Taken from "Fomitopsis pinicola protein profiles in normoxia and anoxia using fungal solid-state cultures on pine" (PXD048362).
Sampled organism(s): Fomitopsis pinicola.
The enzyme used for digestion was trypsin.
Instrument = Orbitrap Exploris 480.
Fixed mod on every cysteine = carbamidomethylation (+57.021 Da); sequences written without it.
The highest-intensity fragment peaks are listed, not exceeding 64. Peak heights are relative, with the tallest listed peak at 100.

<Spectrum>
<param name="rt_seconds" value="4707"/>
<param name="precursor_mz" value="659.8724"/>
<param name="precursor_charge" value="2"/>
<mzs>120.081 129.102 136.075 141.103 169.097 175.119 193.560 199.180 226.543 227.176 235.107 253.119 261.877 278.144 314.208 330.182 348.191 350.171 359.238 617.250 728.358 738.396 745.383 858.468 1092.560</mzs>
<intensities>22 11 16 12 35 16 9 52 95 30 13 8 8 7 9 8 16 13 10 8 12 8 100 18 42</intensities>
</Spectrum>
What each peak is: 175.12 y1 +R, 359.24 y3 +AL, 745.38 y7, 858.47 y8 +L, 1092.56 y10 +SF, 227.18 b2 +LI, 314.21 b3 +S, 728.36 y7-NH3, 199.18 a2, 235.11 internal SF, 330.18 internal ISF-H2O, 348.19 internal ISF, 120.08 immonium F
Proposed sequence: LISFLPSSDALR (prob. 0.99)
Chemical formula: C60H99N15O18
Theoretical neutral mass: 1317.7293 Da
Precursor error: +0.8 ppm
Cleavages seen: 6 of 11
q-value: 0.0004
Protein match: F-box domain-containing protein (FOMPIDRAFT_1025219, S8DUP3)
Location: 20-31